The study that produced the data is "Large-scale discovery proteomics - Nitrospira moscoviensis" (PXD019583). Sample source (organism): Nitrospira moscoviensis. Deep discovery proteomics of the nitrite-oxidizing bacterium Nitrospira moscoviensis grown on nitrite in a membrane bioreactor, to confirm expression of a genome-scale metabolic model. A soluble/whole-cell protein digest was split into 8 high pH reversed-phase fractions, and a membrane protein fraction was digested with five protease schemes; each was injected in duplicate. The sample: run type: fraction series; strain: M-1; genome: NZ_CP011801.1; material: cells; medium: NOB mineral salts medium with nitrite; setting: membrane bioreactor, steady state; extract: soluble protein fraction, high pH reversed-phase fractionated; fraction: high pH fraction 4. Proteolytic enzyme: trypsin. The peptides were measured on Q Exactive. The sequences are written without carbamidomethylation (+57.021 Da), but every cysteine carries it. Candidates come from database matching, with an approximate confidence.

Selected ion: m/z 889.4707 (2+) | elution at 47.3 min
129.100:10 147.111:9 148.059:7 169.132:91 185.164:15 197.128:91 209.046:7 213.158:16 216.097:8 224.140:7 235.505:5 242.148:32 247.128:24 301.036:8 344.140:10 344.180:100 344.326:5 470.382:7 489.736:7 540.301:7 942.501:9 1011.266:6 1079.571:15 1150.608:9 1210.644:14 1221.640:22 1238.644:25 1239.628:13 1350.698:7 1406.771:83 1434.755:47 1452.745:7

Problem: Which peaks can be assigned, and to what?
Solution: 148.059 y1 +E, 247.128 y2 +V, 344.180 y3 +P, 540.301 y5 +PV, 1079.571 y11, 1150.608 y12 +A, 1221.640 y13 +A, 1350.698 y14 +E, 213.158 b2 +VL, 942.501 b9, 1238.644 b13, 1434.755 b15 +PV, 185.164 a2, 1210.644 a13, 1406.771 a15, 169.132 int PV-CO, 197.128 int PV, 216.097 int NT

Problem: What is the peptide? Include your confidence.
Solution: VLNTEAASRPAGAPVPVE, probability 99%

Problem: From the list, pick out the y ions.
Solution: y1, y2, y3, y5, y11, y12, y13 and y14.

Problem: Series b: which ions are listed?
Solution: b2, b9, b13 and b15.

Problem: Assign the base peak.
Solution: What appears at m/z 344.180 is y3, namely the last 3 residues (PVE), charge 1+.

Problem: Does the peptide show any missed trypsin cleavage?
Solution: Missed cleavages: none.